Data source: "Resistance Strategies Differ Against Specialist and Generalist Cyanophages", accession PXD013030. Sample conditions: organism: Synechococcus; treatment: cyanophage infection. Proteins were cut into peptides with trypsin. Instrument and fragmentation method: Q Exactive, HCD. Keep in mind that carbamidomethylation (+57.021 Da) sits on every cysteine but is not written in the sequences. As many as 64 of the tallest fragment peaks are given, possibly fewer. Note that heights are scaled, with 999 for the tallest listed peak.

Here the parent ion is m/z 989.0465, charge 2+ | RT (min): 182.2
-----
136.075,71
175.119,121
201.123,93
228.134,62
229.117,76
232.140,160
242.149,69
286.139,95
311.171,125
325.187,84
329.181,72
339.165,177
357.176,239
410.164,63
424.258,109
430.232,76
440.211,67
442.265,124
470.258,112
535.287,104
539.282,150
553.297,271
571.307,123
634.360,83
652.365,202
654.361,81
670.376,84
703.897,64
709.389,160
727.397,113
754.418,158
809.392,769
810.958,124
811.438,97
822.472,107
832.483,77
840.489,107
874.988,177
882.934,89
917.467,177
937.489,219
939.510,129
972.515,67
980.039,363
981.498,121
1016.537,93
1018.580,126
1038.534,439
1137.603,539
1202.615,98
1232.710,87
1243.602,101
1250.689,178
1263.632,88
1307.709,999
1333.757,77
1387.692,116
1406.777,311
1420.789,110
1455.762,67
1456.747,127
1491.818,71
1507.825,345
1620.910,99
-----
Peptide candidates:
- EVGALTVGIVTKPFGFEGR - 99%
Modified residues: none | Molecular formula: C91H145N23O26 | Precursor error: +2.7 ppm | Share of listed intensity explained: 72% | Bond coverage: 13 of 18
Annotated peaks: 175.119 = y1 | 232.140 = y2 | 809.392 = y7 | 937.489 = y8 | 1038.534 = y9 | 1137.603 = y10 | 1250.689 = y11 | 1307.709 = y12 | 654.361 = y12++ | 1406.777 = y13 | 703.897 = y13++ | 1507.825 = y14 | 754.418 = y14++ | 1620.910 = y15 | 810.958 = y15++ | 874.988 = y17++ | 229.117 = b2 | 286.139 = b3 | 357.176 = b4 | 470.258 = b5 | 571.307 = b6 | 670.376 = b7 | 727.397 = b8 | 840.489 = b9 | 339.165 = b4-H2O | 553.297 = b6-H2O | 652.365 = b7-H2O | 709.389 = b8-H2O | 822.472 = b9-H2O | 201.123 = a2 | 329.181 = a4 | 442.265 = a5 | 980.039 = precursor-H2O++ | 228.134 = internal VGA | 242.149 = internal GAL